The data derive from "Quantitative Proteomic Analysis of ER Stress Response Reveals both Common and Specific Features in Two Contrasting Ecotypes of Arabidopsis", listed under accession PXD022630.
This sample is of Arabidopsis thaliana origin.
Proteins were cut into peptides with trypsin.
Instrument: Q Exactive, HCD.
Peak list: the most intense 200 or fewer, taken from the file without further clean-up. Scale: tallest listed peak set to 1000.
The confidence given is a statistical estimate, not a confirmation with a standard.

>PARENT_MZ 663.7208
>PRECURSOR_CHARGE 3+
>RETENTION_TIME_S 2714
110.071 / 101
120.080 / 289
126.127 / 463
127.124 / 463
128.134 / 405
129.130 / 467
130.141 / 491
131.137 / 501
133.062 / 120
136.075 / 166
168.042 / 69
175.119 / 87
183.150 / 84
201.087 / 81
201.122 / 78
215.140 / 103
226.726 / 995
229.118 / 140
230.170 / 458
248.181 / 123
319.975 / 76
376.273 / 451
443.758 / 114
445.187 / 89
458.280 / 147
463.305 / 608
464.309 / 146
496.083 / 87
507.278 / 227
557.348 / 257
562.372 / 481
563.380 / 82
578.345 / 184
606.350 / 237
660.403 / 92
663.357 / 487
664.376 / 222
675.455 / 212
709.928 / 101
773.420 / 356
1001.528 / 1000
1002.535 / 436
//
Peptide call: [TMT6plex]-EVVTDLDIAEIVSK[TMT6plex], probability 99%
Mods: a TMT 6/10/11-plex tag on the N-terminus and a TMT 6/10/11-plex tag on K14
Molecular formula: C83[13C]8H155N17[15N]2O29
Calculated monoisotopic mass: 1988.1447 Da
Precursor mass error: -2.1 ppm
Intensity explained: 66%
Bonds covered: 8 of 13
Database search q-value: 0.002
Precursor neutral mass: 1988.141 Da
Fragment assignments:
376.273 → y1
463.305 → y2
562.372 → y3
675.455 → y4
458.280 → b2
557.348 → b3
773.420 → b5
1001.528 → b7
201.087 → int(AE)
201.122 → int(VT)
229.118 → int(DL)
445.187 → int(TDLD)
230.170 → tag ion
126.127 → reporter
127.124 → reporter
128.134 → reporter
129.130 → reporter
130.141 → reporter
131.137 → reporter
464.309 → y2 M+1
563.380 → y3 M+1
1002.535 → b7 M+1